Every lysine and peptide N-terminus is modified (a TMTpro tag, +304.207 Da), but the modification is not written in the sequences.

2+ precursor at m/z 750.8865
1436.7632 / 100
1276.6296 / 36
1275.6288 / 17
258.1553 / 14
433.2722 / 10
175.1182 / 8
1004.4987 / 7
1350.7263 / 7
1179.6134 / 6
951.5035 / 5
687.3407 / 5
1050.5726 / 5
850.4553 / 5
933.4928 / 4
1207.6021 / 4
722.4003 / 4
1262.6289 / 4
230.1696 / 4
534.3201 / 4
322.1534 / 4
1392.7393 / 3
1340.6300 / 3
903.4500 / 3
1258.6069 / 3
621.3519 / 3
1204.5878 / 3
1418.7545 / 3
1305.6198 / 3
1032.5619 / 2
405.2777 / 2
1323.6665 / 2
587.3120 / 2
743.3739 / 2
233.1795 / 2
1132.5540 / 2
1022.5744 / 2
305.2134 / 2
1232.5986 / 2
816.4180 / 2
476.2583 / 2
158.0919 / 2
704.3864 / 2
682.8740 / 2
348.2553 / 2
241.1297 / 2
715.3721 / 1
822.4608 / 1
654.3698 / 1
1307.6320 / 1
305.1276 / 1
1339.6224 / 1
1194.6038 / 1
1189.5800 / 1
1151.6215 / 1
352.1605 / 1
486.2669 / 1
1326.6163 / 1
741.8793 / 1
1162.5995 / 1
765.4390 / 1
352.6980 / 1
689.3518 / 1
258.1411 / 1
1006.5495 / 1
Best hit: QTSTQTVEM[+15.9949]R
Conf.: 0.99
Molecular formula: C54[13C]7H106N16[15N]2O23S
Calculated monoisotopic mass: 1499.7574 Da
Mass error: +0.7 ppm
Bonds covered: 9 of 9
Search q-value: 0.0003
Observed mass: 1499.758 Da
Residues the ladder does not order: none
Peak assignments:
m/z 258.1553: y2-64
m/z 433.2722: b1
m/z 175.1182: y1
m/z 1004.4987: y9-64
m/z 1179.6134: b8
m/z 951.5035: b6
m/z 1050.5726: b7
m/z 850.4553: b5
m/z 933.4928: b6-18
m/z 722.4003: b4
m/z 534.3201: b2
m/z 322.1534: y2
m/z 903.4500: y8-64
m/z 621.3519: b3
m/z 1032.5619: b7-18
m/z 405.2777: a1
m/z 587.3120: y5-64
m/z 1022.5744: a7
m/z 305.2134: tag ion
m/z 816.4180: y7-64
m/z 158.0919: y1-17
m/z 704.3864: b4-18
m/z 715.3721: y6-64
m/z 822.4608: a5
m/z 305.1276: y2-17
m/z 1151.6215: a8
m/z 486.2669: y4-64
m/z 741.8793: precursor-18(2+)

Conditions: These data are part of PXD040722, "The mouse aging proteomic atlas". The sample under study is from Mus musculus. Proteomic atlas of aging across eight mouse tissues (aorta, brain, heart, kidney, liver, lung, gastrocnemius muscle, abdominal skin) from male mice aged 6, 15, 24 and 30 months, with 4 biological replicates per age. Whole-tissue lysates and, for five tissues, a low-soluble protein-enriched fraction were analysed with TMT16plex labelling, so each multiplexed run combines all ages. Sample details: strain: C57BL/6J; genotype: wild type; mixed in run: ages 6, 15, 24 and 30 months. Proteolytic enzyme: trypsin. Spectrometer: Orbitrap Fusion Lumos.